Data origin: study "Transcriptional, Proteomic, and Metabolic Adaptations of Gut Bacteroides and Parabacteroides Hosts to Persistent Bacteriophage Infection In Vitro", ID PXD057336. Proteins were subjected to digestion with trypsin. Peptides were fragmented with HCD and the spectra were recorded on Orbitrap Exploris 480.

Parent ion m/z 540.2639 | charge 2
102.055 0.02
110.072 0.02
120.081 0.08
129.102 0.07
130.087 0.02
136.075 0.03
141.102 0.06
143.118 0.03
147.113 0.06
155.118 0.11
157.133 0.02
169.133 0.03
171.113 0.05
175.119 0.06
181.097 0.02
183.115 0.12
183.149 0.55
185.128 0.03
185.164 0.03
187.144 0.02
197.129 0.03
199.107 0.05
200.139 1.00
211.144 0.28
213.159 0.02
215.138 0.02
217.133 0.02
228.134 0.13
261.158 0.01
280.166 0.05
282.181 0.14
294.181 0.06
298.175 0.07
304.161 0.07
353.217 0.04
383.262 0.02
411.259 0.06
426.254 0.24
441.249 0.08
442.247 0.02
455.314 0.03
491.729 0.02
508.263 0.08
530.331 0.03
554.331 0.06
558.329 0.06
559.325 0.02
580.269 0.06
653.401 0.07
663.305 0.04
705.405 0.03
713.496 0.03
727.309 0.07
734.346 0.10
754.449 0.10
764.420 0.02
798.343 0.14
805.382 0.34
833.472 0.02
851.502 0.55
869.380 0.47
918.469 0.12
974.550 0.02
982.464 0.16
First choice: PLAAM[+15.9949]FEER
Certainty: very strong, 99%
Elemental formula: C47H74N12O15S; Calculated monoisotopic mass: 1078.5117 Da; Precursor error: +1.4 ppm; Matched intensity: 43%; Cleavages seen: 7 of 8; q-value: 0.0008; Specificity: one end was not made by the enzyme
Labelled peaks: 102.055 (Imm-E) | 120.081 (Imm-F) | 175.119 (y1) | 183.149 (a2) | 211.144 (b2) | 282.181 (b3) | 304.161 (y2) | 353.217 (b4) | 508.263 (p-CH4SO++) | 580.269 (y4) | 663.305 (y5-CH4SO) | 727.309 (y5) | 734.346 (y6-CH4SO) | 798.343 (y6) | 805.382 (y7-CH4SO) | 869.380 (y7) | 918.469 (y8-CH4SO) | 982.464 (y8)